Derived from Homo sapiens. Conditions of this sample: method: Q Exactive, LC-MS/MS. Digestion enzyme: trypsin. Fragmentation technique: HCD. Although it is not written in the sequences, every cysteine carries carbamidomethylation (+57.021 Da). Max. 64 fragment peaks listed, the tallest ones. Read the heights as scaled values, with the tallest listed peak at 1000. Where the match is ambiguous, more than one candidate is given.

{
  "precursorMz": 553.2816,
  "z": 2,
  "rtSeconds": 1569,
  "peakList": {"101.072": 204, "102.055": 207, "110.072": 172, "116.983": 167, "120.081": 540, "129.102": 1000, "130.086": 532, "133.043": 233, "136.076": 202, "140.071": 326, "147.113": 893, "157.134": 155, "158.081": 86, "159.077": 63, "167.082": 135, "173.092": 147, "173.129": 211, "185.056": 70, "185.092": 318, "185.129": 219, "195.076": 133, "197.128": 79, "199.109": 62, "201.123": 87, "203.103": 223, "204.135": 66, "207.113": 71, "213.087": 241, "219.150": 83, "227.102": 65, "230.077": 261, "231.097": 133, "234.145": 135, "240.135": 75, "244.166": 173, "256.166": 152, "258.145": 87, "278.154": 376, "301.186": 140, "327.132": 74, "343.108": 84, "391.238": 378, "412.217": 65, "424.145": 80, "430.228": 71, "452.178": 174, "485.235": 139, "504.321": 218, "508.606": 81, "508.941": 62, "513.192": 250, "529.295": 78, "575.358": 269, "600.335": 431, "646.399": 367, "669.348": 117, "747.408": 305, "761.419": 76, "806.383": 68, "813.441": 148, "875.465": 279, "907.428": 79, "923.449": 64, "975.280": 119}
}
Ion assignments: 147.113 y(1); 278.154 y(2); 391.238 y(3); 504.321 y(4); 575.358 y(5); 646.399 y(6); 761.419 y(7); 875.465 y(8); 231.097 b(2); 129.102 y(1)-H2O; 130.086 y(1)-NH3; 213.087 b(2)-H2O; 327.132 b(3)-H2O; 513.192 b(5)-H2O; 102.055 a(1); 203.103 a(2); 256.166 AAI internal
Peptide: ETNN[Deamidated]AAIIMK
How sure: highly likely, 95%
Chemical formula: C46H80N12O17S; Error: +0.1 ppm; Protein: Glia maturation factor beta (GMFB, P60983); Location: 26-35; Species: Homo sapiens; Measured neutral mass: 1104.549 Da